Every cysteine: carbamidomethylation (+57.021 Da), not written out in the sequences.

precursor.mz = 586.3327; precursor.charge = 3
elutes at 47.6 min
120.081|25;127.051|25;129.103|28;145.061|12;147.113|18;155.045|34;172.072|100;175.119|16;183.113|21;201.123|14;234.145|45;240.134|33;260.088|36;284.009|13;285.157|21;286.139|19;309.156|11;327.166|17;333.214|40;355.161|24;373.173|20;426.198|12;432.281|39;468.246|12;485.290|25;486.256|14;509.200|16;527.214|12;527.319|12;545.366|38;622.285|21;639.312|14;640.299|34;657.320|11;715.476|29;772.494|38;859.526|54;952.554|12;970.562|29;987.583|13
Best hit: GNLSGDLLQSGGLLVVSK
Estimated probability: 0.99
Other candidates: n/a
PTMs: none
Mass error: +1.8 ppm
Cleavages seen: 12 of 17
Protein match: Prostamide/prostaglandin F synthase (PRXL2B, Q8TBF2)
Protein's organism: Homo sapiens
Observed mass: 1755.976 Da
Peak labels:
127.05 → internal-SG-H2O
129.10 → y1-H2O
145.06 → internal-SG
147.11 → y1
155.05 → b2-NH3
172.07 → b2
183.11 → internal-LS-H2O
201.12 → internal-LS
234.15 → y2
260.09 → internal-SGD
285.16 → b3
286.14 → internal-GDL
333.21 → y3
355.16 → b4-NH3
373.17 → internal-LSGD
432.28 → y4
485.29 → y10-H2O++
527.21 → b6-NH3
545.37 → y5
639.31 → b7-H2O
640.30 → b7-NH3
657.32 → b7
715.48 → y7
772.49 → y8
859.53 → y9
970.56 → y10-NH3
987.58 → y10

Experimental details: Sample organism: Homo sapiens. Fragmentation = HCD.